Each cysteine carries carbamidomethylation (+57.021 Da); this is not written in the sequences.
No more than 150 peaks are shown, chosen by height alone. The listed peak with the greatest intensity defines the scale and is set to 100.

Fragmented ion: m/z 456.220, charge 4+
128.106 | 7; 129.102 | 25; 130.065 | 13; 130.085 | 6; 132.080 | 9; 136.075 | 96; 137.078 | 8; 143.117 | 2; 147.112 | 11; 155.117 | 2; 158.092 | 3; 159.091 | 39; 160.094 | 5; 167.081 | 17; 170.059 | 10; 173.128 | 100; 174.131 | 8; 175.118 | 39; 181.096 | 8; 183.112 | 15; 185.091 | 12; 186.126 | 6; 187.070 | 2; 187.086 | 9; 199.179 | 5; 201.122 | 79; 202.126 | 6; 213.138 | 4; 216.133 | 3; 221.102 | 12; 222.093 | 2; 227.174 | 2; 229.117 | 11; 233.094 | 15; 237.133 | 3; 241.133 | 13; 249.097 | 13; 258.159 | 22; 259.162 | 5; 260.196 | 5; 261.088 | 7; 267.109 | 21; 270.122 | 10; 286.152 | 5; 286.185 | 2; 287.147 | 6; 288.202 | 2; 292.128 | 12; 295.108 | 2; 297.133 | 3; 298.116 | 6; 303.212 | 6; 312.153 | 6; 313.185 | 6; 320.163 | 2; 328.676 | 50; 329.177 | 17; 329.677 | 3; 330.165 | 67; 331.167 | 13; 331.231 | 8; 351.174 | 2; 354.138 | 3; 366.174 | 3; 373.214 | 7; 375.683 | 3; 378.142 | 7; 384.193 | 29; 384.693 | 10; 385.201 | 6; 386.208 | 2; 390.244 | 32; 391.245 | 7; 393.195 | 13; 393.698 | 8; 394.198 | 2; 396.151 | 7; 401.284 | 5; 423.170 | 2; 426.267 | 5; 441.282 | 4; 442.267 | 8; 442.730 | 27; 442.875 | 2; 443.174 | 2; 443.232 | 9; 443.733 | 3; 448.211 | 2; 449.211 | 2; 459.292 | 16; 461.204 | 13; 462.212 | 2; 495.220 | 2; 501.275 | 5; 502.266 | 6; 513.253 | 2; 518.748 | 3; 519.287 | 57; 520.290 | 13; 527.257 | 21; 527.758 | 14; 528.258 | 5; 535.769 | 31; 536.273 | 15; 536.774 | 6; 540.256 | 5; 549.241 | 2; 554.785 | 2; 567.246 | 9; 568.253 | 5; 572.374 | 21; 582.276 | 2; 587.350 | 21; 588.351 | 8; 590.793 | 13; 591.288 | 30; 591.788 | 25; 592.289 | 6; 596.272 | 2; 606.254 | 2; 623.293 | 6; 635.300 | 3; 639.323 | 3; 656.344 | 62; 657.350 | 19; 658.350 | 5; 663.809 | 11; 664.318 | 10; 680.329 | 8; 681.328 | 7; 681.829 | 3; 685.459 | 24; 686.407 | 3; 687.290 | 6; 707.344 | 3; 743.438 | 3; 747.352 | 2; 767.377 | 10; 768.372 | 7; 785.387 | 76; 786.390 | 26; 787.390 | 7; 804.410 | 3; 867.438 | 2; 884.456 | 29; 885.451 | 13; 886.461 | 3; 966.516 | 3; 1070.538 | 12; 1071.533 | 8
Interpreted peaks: 136.075 [imm. Y]; 137.078 [imm. Y isotope]; 158.092 [y1-NH3]; 159.091 [imm. W]; 160.094 [imm. W isotope]; 173.128 [a2]; 174.131 [a2 isotope]; 175.118 [y1]; 183.112 [b2-H2O]; 201.122 [b2]; 202.126 [b2 isotope]; 216.133 [internal-SK]; 229.117 [internal-VE]; 233.094 [internal-EM-CO]; 249.097 [internal-EH-H2O]; 258.159 [internal-WV-CO]; 259.162 [internal-WV-CO isotope]; 261.088 [internal-EM]; 267.109 [internal-EH]; 286.152 [internal-WV]; 286.185 [y2-NH3]; 292.128 [internal-YQ]; 295.108 [internal-MY]; 303.212 [y2]; 312.153 [b3-H2O]; 320.163 [y5-NH3++]; 328.676 [y5++]; 329.177 [y5++ isotope]; 329.677 [y5++ 2nd isotope]; 330.165 [b3]; 331.167 [b3 isotope]; 354.138 [internal-HES]; 366.174 [internal-VEH]; 373.214 [y3-NH3]; 378.142 [internal-EHE-H2O]; 384.193 [y6-H2O++]; 384.693 [y6-H2O++ isotope]; 390.244 [y3]; 391.245 [y3 isotope]; 393.195 [y6++]; 393.698 [y6++ isotope]; 394.198 [y6++ 2nd isotope]; 396.151 [internal-EHE]; 423.170 [internal-MYQ]; 442.730 [y7++]; 443.232 [y7++ isotope]; 443.733 [y7++ 2nd isotope]; 461.204 [b4]; 462.212 [b4 isotope]; 495.220 [internal-VEHE]; 501.275 [y4-H2O]; 519.287 [y4]; 520.290 [y4 isotope]; 527.257 [y8-NH3++]; 527.758 [y8-NH3++ isotope]; 528.258 [y8-NH3++ 2nd isotope]; 535.769 [y8++]; 536.273 [y8++ isotope]; 536.774 [y8++ 2nd isotope]; 590.793 [y9-H2O++]; 591.288 [y9-NH3++]; 591.788 [y9-NH3++ isotope]; 592.289 [y9-NH3++ 2nd isotope]; 606.254 [b5-H2O]; 639.323 [y5-NH3]; 656.344 [y5]; 657.350 [y5 isotope]; 658.350 [y5 2nd isotope]; 767.377 [y6-H2O]; 785.387 [y6]; 786.390 [y6 isotope]; 787.390 [y6 2nd isotope]; 884.456 [y7]; 1070.538 [y8]; 1071.533 [y8 isotope]
Best match: TVEMYQWVEHESKR (near certain, 99%)
Calculated mass: 1820.8516 Da | Intensity explained: 74% | Bonds covered: 11 of 13 | Observed mass: 1820.851 Da

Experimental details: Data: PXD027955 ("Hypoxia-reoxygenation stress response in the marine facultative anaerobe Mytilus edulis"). Organism(s): Mytilus edulis. Cleaved with trypsin. Spectra from Q Exactive.